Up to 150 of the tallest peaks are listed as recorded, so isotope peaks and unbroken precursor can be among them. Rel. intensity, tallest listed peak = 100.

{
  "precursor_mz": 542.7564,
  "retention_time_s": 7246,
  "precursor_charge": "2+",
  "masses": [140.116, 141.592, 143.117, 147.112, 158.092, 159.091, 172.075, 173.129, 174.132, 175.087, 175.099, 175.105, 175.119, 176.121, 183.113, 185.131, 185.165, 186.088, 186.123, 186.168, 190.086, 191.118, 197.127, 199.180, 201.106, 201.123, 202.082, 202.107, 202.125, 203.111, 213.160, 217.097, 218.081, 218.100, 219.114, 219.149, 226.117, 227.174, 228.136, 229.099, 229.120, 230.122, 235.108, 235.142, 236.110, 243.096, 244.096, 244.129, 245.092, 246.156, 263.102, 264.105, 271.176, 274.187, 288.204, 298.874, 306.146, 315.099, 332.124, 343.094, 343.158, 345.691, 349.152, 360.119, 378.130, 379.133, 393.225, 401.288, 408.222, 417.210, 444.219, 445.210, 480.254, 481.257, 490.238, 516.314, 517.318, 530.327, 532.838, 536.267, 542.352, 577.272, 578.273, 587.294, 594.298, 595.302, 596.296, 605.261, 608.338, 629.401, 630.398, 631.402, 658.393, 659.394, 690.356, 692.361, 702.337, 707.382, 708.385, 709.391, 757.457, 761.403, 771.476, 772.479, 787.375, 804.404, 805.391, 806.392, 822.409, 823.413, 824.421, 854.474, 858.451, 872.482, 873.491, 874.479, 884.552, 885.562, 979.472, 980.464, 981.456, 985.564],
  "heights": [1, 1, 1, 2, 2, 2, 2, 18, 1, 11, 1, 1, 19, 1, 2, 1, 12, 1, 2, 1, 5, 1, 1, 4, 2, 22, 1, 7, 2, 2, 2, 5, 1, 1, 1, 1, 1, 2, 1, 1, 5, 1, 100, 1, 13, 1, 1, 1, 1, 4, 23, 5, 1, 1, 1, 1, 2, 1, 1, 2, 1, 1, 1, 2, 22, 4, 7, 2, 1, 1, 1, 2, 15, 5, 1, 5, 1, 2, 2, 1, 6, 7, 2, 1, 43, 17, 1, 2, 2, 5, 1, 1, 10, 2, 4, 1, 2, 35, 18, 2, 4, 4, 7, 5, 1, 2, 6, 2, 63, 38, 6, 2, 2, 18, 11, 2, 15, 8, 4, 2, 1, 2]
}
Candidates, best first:
- DFDLNSFAR [confident, 99%]
Modified residues: none | Molecular formula: C48H69N13O16 | Precursor mass error: -0.3 ppm | Share of listed intensity explained: 67% | Protein match: Peptidase T (B9G79_04755, A0A1Z3N649) | Protein positions: 284-292 | Observed mass: 1083.498 Da
Ion assignments: 175.12 is y1; 246.16 is y2; 393.23 is y3; 480.25 is y4; 594.30 is y5; 707.38 is y6; 822.41 is y7; 263.10 is b2; 378.13 is b3; 605.26 is b5; 158.09 is y1-NH3; 577.27 is y5-NH3; 690.36 is y6-NH3; 804.40 is y7-H2O; 805.39 is y7-NH3; 245.09 is b2-H2O; 360.12 is b3-H2O; 235.11 is a2; 191.12 is internal FA-CO; 201.12 is internal DL-CO; 202.08 is internal NS; 219.11 is internal FA; 228.14 is internal LN; 229.12 is internal DL; 306.15 is internal SFA; 343.16 is internal DLN; 349.15 is internal NSF; 176.12 is y1 M+1; 202.13 is internal DL-CO M+1; 230.12 is internal DL M+1; 236.11 is a2 M+1; 264.11 is b2 M+1; 379.13 is b3 M+1; 481.26 is y4 M+1; 578.27 is y5-NH3 M+1; 595.30 is y5 M+1; 708.39 is y6 M+1; 709.39 is y6 M+2; 806.39 is y7-NH3 M+1; 823.41 is y7 M+1; 824.42 is y7 M+2

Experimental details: Recorded for this sample: organism: Bdellovibrio bacteriovorus; material: cells; extract: whole cell extract; method: Q Exactive, HCD, 120 min gradient. The sample was digested using trypsin. The fragments were produced by HCD.